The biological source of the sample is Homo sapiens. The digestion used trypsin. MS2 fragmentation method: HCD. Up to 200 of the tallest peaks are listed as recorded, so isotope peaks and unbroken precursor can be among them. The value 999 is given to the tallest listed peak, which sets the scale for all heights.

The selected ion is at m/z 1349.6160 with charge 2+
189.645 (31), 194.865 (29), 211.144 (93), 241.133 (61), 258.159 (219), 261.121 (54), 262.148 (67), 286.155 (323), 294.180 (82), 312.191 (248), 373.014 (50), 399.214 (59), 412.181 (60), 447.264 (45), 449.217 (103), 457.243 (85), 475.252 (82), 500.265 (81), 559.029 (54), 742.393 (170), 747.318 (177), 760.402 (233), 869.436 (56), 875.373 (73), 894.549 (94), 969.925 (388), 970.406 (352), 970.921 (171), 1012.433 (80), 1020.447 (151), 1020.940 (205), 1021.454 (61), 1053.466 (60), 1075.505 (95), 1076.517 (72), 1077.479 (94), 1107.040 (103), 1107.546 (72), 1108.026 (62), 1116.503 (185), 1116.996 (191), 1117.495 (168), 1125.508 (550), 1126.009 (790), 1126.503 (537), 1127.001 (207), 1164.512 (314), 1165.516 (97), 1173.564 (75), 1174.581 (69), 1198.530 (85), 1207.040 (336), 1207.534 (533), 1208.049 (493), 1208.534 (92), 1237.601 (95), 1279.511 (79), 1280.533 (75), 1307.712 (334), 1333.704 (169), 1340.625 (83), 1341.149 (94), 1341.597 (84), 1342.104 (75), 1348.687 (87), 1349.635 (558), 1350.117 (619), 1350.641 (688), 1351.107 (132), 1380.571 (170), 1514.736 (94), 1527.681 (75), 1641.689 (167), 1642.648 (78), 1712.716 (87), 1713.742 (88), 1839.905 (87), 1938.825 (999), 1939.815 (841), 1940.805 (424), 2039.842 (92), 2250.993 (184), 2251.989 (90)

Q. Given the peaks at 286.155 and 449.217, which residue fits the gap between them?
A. Gap: 163.062 | Match: tyrosine (Y) | Residue mass: 163.063

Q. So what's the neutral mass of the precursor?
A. The calculation (m/z − 1.00728) × 2 returns 2697.217 Da.

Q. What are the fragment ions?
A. y2 +SR = 262.148, y3 +H = 399.214, y4 +T = 500.265, y6 +SC(+57.02) = 747.318, y7 +Q = 875.373, y9 +TT = 1077.479, y10 +S = 1164.512, y11 +D = 1279.511, y12 +T = 1380.571, y14 +NF = 1641.689, y15 +A = 1712.716, y17 +PE = 1938.825, y17(2+) = 969.925, y18 +T = 2039.842, y18(2+) = 1020.447, y20(2+) +PL = 1125.508, y21(2+) +Y = 1207.040, b2 +WV = 286.155, b3 +Y = 449.217, b6 +PLT = 760.402, y20-H2O(2+) = 1116.503, y21-NH3(2+) = 1198.530, b6-H2O = 742.393, a2 = 258.159, prec-H2O(2+) = 1340.625, int. PL = 211.144, int. YP = 261.121, int. PLT-H2O = 294.180, int. PLT = 312.191, int. PEAN = 412.181, int. YPLT = 475.252, y18(2+) iso1 = 1020.940, y20-H2O(2+) iso1 = 1116.996, y20-H2O(2+) iso2 = 1117.495, y20(2+) iso1 = 1126.009, y20(2+) iso2 = 1126.503, y20(2+) iso3 = 1127.001, y10 iso1 = 1165.516, y21(2+) iso1 = 1207.534, y17 iso1 = 1939.815, y17 iso2 = 1940.805

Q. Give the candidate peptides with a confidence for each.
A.
* WVYPLTPEANFTDSTTQSC(+57.02)THSR [near certain, 99%]

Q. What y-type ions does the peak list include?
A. y2, y3, y4, y6, y7, y9, y10, y11, y12, y14, y15, y17, y18, y20 and y21.